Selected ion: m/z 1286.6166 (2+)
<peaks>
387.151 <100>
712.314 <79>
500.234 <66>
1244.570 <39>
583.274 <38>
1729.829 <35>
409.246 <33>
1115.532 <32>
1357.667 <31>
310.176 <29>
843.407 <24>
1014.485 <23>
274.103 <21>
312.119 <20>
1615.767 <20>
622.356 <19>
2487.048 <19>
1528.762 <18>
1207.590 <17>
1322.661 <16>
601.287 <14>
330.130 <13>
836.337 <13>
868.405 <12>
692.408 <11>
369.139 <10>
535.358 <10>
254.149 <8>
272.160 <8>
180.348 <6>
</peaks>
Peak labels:
* 254.149 = internal GIT-H2O
* 272.160 = internal GIT
* 274.103 = internal SEG
* 310.176 = y2
* 312.119 = b3-H2O
* 330.130 = b3
* 369.139 = b4-H2O
* 387.151 = b4
* 409.246 = y3
* 500.234 = b5
* 583.274 = b6-H2O
* 601.287 = b6
* 622.356 = y5
* 712.314 = b7-H2O
* 843.407 = b8
* 1014.485 = y8
* 1115.532 = y9
* 1244.570 = y10
* 1357.667 = y11
* 1729.829 = y15
Candidates:
1. [Acetyl]-ASEGITEIDSGLIETNYDNVVYK: 99%
Modified residues: acetylation on the N-terminus
Formula: C112H174N26O43
Monoisotopic mass: 2571.2228 Da
Mass error: -1.6 ppm
Share of listed intensity explained: 82%
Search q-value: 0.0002
Species: Candida albicans

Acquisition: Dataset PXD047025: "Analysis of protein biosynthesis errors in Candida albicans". The sample was obtained from Candida albicans. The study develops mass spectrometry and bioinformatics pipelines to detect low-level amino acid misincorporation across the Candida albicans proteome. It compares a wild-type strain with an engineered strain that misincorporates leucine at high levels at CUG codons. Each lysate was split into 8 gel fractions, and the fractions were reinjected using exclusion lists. Sample conditions: strain: T0; genotype: wild type; material: cells; medium: YPD; time: exponential phase (OD 1.0-1.5). Cleavage enzyme: trypsin. MS used: Q Exactive.